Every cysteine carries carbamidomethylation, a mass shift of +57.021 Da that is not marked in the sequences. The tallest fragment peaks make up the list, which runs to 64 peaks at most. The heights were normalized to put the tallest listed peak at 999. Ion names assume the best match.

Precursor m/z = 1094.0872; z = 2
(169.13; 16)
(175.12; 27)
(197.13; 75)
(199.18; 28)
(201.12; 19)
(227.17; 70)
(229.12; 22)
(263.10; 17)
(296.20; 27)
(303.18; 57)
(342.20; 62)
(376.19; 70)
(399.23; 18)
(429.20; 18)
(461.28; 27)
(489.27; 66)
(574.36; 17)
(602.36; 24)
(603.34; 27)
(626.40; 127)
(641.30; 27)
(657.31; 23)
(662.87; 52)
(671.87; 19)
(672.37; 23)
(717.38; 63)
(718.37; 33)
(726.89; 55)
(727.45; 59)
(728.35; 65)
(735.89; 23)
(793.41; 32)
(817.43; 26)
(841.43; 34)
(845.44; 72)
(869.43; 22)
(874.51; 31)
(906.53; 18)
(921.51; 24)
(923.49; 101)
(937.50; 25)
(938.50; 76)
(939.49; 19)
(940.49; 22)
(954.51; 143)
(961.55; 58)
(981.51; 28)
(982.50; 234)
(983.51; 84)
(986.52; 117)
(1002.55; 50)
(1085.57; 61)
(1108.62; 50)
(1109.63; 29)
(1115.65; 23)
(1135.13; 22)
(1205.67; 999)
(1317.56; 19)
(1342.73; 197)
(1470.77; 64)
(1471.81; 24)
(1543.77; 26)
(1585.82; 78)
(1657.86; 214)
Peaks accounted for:
- 1205.67: y10
- 982.50: b8
- 1342.73: y11
- 954.51: a8
- 626.40: y5
- 923.49: y15++
- 1585.82: y13
- 845.44: b7
- 376.19: internal LDF
- 227.17: b2
- 489.27: b4
- 1470.77: y12
- 717.38: b6
- 342.20: b3
- 1085.57: parent-NH3++
- 727.45: y6
- 961.55: y8
- 303.18: y2
- 726.89: y12-H2O++
- 662.87: y11-H2O++
- 1108.62: y9
- 841.43: y14-NH3++
- 793.41: y13++
- 874.51: y7
- 199.18: a2
- 175.12: y1
- 461.28: a4
- 603.34: y10++
- 1543.77: b13-H2O
- 602.36: b5
- 672.37: y11++ isotope
- 735.89: y12++
- 229.12: internal LD
- 671.87: y11++
- 201.12: internal LD-CO
- 399.23: y3-NH3
- 574.36: a5
- 263.10: internal DF
Possible sequences:
1. LLDFLDQHPFSFTPLIQR	very high
Calculated monoisotopic mass: 2186.1524 Da; Precursor mass error: +3.4 ppm; Explained intensity: 74%; Bond coverage: 14 of 17; Organism: Homo sapiens

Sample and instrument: Sample origin: Homo sapiens. The sample: run type: fraction series; strain: Hep3B; material: cells; health: hepatocellular carcinoma; method: Q Exactive, data-dependent LC-MS/MS; fraction: fraction 21. Spectra were acquired by HCD fragmentation.